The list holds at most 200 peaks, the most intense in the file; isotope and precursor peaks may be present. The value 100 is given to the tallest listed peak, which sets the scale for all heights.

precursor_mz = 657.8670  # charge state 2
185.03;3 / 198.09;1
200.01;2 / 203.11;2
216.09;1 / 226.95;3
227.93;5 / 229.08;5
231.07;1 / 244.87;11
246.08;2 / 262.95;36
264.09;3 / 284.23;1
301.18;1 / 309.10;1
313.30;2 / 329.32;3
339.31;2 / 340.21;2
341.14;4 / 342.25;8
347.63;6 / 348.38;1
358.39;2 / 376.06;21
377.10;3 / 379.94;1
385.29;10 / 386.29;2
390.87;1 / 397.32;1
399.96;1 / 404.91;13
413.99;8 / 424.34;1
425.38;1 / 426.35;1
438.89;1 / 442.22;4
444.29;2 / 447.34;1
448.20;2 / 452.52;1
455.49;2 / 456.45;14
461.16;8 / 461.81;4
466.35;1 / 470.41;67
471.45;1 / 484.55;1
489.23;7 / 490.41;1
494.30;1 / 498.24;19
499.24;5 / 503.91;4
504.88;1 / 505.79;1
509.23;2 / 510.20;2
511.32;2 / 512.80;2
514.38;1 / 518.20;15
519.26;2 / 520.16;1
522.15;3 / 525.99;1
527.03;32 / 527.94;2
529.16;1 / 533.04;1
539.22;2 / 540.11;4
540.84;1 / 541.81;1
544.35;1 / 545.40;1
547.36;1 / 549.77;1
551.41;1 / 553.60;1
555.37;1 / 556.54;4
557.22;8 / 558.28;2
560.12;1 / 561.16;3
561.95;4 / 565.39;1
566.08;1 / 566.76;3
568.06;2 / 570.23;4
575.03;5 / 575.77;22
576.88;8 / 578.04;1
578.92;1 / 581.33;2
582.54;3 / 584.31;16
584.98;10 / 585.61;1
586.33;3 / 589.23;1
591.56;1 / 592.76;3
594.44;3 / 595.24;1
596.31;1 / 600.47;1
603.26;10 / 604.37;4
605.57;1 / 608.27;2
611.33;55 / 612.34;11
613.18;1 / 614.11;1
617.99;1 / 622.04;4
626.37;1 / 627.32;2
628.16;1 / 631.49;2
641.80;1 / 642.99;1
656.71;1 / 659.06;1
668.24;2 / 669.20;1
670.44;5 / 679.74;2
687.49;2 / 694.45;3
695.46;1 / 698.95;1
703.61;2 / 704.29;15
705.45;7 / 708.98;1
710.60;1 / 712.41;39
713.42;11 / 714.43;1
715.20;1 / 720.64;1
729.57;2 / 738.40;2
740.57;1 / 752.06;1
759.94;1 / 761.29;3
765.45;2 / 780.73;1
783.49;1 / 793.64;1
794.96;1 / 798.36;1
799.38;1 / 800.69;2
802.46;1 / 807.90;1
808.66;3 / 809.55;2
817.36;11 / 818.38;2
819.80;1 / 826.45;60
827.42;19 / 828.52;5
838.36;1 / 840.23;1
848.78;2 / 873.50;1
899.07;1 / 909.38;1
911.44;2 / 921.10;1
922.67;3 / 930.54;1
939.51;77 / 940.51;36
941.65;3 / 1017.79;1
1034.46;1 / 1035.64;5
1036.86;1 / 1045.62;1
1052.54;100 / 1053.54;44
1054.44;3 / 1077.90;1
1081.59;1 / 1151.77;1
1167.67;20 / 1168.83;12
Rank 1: RLDILTNLLDE (0.99)
Modified residues: none
Precursor mass error: +0.3 ppm
Intensity explained: 66%
Bond coverage: 8 of 10
Organism: Schizosaccharomyces pombe
Order not fixed by the main ion series: R1-D3
Fragment annotation: y2 262.95 | y3 376.06 | y3 iso1 377.10 | b3 385.29 | b3 iso1 386.29 | b8^2 470.41 | y4 489.23 | y4 iso1 490.41 | b4 498.24 | b4 iso1 499.24 | b9^2 527.03 | b10^2 584.31 | y5 603.26 | y5 iso1 604.37 | b5 611.33 | b5 iso1 612.34 | b6-H2O 694.45 | b6-H2O iso1 695.46 | y6 704.29 | y6 iso1 705.45 | b6 712.41 | b6 iso1 713.42 | y7 817.36 | y7 iso1 818.38 | b7 826.45 | b7 iso1 827.42 | b8 939.51 | b8 iso1 940.51 | b9-NH3 1035.64 | b9 1052.54 | b9 iso1 1053.54 | b10 1167.67 | b10 iso1 1168.83

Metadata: Organism: Schizosaccharomyces pombe OY26. Recorded for this sample: strain: oy26; material: whole cell lysate; extract: in-gel digest with GluC. The proteins underwent Glu-C digestion. Setup: LTQ Orbitrap Elite, CID. Fragment tolerance: 0.5 m/z.